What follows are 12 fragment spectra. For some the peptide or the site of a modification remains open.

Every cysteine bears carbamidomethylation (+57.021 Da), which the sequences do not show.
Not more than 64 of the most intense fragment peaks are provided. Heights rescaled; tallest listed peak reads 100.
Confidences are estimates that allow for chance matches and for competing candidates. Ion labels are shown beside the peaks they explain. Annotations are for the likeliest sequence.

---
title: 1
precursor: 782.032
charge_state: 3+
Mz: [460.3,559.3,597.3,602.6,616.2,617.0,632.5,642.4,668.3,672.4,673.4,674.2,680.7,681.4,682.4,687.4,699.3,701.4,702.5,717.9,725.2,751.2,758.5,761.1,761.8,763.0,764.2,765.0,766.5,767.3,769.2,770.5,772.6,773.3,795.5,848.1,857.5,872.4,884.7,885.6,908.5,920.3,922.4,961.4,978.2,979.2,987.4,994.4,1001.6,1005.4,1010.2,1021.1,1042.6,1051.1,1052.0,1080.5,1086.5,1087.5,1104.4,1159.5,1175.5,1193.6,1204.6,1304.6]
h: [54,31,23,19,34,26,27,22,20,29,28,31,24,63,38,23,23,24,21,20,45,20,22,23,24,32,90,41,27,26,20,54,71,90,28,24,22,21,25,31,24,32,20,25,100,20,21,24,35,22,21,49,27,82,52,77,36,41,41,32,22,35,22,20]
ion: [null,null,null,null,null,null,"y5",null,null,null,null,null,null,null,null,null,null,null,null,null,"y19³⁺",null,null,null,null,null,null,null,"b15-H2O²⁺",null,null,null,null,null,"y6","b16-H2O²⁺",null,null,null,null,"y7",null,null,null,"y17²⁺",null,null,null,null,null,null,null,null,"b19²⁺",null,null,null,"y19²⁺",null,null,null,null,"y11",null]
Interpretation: GNAM(ox)WNELHAPAGALYSWDPK, 99%
Molecular formula: C106H150N28O31S
Intensity explained: 19%
Cleavages seen: 7 of 20
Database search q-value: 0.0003

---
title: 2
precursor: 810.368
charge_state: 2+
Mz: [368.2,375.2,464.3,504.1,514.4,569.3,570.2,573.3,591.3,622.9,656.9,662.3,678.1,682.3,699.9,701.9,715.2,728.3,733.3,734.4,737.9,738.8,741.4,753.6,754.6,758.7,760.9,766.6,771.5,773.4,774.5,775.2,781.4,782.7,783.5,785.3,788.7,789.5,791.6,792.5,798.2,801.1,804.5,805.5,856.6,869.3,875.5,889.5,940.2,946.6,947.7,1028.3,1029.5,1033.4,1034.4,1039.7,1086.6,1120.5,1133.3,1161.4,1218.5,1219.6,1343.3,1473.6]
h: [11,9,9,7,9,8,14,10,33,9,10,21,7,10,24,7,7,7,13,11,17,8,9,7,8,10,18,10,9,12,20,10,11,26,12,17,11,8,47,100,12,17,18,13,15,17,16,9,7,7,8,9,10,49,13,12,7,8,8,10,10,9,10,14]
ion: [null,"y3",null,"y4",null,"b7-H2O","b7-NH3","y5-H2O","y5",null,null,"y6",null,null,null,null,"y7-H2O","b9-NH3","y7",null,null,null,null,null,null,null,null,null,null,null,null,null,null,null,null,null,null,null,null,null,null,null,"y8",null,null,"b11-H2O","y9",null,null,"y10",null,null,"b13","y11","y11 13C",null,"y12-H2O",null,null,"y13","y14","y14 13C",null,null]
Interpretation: SENAGGASAAAAASEAER, 99%
Molecular formula: C62H102N22O29
Intensity explained: 32%
Cleavages seen: 11 of 17
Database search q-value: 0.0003

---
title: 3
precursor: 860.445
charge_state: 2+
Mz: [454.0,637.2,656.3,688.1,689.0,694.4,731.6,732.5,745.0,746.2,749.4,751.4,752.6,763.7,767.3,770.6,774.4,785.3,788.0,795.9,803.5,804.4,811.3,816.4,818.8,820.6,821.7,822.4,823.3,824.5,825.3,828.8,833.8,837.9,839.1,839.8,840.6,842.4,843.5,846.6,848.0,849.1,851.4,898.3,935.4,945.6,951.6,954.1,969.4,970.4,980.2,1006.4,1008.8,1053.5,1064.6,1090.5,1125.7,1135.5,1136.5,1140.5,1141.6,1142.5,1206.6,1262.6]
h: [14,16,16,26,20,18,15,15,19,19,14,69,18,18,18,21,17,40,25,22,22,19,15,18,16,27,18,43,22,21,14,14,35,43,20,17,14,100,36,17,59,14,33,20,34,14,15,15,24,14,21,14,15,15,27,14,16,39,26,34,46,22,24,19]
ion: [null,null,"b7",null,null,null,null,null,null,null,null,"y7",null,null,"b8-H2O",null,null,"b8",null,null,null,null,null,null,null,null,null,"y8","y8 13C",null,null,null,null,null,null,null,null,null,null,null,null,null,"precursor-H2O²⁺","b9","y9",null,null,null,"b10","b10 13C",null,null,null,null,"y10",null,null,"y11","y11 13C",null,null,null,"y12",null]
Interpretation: IPDTSAAELAPFVSSSK, 90%
Molecular formula: C76H122N18O27
Intensity explained: 29%
Cleavages seen: 6 of 16
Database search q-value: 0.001

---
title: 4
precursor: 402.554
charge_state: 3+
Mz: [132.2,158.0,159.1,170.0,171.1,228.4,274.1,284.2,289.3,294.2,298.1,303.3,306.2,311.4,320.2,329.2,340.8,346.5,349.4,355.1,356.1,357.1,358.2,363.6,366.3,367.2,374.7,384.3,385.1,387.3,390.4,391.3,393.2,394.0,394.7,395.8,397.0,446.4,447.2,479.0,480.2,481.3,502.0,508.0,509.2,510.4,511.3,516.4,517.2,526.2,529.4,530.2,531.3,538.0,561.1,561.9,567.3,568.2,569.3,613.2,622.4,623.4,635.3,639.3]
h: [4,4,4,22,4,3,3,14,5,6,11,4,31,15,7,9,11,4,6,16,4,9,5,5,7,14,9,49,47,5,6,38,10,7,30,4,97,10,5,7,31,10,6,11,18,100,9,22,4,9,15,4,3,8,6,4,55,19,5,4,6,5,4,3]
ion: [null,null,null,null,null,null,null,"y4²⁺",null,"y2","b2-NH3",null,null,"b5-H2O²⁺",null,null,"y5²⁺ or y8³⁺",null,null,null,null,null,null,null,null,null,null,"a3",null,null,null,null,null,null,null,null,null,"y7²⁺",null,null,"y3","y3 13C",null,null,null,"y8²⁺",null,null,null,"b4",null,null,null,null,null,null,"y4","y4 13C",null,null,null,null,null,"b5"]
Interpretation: WKPNISWFK, 99%
Molecular formula: C61H84N14O12
Intensity explained: 38%
Cleavages seen: 6 of 8
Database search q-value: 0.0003

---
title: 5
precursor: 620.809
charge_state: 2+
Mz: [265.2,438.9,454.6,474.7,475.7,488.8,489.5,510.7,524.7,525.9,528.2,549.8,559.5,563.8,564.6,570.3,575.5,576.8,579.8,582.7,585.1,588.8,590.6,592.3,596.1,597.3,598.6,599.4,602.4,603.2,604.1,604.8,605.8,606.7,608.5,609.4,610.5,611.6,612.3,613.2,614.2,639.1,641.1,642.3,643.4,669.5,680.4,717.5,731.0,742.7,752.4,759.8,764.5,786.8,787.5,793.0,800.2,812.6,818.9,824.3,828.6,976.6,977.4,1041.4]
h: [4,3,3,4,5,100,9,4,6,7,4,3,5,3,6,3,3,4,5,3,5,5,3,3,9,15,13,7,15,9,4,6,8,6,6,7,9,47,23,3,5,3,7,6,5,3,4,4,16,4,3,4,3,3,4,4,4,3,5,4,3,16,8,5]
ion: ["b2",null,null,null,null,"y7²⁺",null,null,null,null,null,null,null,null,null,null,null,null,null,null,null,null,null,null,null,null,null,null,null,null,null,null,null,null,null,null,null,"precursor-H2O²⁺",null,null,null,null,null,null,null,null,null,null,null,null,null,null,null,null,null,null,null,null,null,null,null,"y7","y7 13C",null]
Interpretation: YTPQYNWLR, 70%

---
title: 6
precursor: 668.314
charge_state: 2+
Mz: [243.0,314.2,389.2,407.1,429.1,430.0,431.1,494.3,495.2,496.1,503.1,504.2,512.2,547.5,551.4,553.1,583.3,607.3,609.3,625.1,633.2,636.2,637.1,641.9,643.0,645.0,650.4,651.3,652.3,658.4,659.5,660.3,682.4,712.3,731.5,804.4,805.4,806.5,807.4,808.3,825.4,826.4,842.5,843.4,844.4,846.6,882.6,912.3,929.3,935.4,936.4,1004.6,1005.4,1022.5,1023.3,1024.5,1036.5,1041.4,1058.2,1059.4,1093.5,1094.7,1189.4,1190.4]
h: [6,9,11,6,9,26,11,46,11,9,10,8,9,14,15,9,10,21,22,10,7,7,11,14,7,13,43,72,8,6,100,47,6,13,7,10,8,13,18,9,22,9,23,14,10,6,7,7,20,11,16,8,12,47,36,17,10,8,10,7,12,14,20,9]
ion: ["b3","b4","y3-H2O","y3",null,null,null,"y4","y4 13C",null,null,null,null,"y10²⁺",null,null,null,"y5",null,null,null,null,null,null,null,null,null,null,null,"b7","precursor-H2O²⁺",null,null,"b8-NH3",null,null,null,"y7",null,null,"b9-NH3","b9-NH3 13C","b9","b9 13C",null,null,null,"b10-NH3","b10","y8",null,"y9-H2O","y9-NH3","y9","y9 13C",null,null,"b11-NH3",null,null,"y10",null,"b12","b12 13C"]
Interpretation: GNAASEQALSEMK, 99%
Molecular formula: C53H90N16O22S
Intensity explained: 49%
Cleavages seen: 9 of 12
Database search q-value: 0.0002

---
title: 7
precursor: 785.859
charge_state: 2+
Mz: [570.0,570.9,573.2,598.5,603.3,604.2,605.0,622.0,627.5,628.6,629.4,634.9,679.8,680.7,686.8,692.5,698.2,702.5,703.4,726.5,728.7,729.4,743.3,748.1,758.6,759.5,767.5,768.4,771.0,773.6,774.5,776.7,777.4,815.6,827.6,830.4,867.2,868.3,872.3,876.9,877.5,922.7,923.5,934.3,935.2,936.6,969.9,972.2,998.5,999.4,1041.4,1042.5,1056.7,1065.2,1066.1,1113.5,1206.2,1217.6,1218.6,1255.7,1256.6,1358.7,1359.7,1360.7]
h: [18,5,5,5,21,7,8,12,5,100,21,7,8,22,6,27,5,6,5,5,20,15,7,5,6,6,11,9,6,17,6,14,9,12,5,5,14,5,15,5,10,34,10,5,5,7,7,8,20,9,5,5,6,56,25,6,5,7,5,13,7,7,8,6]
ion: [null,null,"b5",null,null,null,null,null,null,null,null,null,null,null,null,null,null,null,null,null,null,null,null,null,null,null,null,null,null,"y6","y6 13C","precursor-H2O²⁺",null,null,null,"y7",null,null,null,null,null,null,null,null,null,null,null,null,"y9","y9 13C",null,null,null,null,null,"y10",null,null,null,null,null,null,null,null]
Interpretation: GWDVDPAGPSPWMR, 90%
Molecular formula: C71H99N19O20S
Intensity explained: 11%
Cleavages seen: 4 of 13
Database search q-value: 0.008

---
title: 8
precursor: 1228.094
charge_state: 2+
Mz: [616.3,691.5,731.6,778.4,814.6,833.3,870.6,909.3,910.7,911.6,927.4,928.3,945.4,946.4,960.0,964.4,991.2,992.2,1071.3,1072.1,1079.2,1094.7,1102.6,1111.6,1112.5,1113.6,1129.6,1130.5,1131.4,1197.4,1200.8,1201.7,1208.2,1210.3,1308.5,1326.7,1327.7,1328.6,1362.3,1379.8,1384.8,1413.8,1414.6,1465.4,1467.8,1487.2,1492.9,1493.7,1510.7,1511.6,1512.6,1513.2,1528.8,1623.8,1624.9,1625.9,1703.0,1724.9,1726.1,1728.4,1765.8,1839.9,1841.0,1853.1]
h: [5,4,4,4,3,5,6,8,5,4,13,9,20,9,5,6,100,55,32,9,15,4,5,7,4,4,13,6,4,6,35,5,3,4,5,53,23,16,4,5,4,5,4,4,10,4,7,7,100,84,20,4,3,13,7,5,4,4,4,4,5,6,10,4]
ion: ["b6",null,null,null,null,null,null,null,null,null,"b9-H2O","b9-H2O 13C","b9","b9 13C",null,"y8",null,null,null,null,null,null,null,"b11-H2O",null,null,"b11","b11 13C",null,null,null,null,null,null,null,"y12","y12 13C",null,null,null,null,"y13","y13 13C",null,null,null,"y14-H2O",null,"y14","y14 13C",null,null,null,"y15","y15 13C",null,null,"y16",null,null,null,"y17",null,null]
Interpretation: SDSVQVDTLPSPPPASWSPSSWK, 90%
Molecular formula: C110H163N27O37
Intensity explained: 46%
Cleavages seen: 7 of 22
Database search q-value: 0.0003

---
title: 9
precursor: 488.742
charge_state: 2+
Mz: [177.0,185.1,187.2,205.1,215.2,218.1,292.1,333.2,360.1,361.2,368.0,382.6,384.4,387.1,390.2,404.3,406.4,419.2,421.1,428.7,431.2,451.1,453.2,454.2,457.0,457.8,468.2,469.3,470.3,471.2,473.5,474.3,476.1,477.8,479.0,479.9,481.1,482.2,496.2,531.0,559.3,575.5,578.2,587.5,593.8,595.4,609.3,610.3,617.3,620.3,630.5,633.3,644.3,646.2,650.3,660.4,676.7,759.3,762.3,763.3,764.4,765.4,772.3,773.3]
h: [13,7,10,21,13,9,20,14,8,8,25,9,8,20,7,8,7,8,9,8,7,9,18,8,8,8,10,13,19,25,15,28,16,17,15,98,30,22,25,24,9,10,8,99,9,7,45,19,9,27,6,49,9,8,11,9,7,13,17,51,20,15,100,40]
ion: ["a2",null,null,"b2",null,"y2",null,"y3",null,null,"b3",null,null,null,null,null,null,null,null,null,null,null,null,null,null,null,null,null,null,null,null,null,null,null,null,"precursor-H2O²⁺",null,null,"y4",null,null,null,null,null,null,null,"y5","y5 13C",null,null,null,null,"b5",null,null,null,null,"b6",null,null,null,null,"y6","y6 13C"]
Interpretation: GFYLYDAK, 99%
Molecular formula: C48H65N9O13
Intensity explained: 35%
Cleavages seen: 5 of 7
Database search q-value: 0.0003

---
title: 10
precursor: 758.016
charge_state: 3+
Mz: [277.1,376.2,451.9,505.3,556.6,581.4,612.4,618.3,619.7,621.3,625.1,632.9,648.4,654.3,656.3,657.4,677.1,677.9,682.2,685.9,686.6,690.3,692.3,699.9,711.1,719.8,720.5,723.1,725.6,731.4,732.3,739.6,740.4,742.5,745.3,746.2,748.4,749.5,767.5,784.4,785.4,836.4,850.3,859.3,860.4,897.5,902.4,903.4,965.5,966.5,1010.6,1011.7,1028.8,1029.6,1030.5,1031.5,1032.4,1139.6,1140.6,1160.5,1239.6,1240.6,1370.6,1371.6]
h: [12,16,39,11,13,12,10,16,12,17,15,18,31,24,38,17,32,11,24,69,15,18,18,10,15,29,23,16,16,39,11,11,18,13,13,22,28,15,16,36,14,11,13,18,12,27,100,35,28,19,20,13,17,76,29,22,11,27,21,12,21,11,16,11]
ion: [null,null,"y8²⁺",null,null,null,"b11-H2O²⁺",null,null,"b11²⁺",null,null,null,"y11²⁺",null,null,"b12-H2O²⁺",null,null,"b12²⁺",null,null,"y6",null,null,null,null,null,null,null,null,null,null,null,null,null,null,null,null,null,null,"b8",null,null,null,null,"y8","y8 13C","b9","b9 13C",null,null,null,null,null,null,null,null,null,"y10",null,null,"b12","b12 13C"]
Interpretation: AHAESINLEFEEPLDEDSAR, 90%
Molecular formula: C96H146N26O38
Intensity explained: 31%
Cleavages seen: 6 of 19
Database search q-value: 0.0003

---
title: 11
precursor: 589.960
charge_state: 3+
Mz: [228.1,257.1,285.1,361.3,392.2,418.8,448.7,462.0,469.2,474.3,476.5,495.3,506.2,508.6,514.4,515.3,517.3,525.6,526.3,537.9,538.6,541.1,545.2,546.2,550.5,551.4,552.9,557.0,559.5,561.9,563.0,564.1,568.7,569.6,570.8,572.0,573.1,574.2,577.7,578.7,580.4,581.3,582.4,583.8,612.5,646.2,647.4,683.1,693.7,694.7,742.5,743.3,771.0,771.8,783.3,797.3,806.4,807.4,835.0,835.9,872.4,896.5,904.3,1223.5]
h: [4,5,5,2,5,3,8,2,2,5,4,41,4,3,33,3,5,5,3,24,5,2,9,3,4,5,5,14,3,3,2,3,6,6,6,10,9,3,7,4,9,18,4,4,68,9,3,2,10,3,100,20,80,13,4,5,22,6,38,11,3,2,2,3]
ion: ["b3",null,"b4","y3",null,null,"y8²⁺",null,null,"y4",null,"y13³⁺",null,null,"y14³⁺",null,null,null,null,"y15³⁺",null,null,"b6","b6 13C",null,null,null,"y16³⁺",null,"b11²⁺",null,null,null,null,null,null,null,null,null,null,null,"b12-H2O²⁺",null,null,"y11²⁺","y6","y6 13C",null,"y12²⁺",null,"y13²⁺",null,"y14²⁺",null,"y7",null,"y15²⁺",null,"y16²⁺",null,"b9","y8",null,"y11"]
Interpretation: VGAGPYPTEIHGDIADR, 99%
Molecular formula: C77H118N22O26
Intensity explained: 71%
Cleavages seen: 11 of 16
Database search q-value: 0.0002

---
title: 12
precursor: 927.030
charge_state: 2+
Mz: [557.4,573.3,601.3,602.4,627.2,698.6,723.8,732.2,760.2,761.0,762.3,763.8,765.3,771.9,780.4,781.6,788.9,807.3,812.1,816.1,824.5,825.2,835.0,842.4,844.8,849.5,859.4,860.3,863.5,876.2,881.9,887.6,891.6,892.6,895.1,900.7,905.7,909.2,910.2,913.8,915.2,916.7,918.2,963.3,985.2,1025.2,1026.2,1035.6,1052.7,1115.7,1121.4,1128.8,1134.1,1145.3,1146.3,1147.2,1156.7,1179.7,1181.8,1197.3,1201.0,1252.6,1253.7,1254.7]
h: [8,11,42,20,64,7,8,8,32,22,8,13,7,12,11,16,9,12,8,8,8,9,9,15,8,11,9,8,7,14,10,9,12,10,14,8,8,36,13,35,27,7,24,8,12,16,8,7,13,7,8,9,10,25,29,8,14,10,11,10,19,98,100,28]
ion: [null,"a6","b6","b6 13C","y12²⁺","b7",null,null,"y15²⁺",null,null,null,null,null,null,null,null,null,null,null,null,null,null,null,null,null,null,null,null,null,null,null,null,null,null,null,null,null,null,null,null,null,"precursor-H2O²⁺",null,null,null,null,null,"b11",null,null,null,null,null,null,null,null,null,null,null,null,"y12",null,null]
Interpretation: GLYGPIPPGSLGLLTELR, 90%
Molecular formula: C86H141N21O24
Intensity explained: 29%
Cleavages seen: 4 of 17
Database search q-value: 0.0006

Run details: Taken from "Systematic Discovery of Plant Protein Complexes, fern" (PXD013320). The sample originates from Ceratopteris richardii. The peptides come from proteins digested with trypsin. For these measurements the instrument was Orbitrap Fusion. MS2 resolution: low (0.5 m/z tolerance).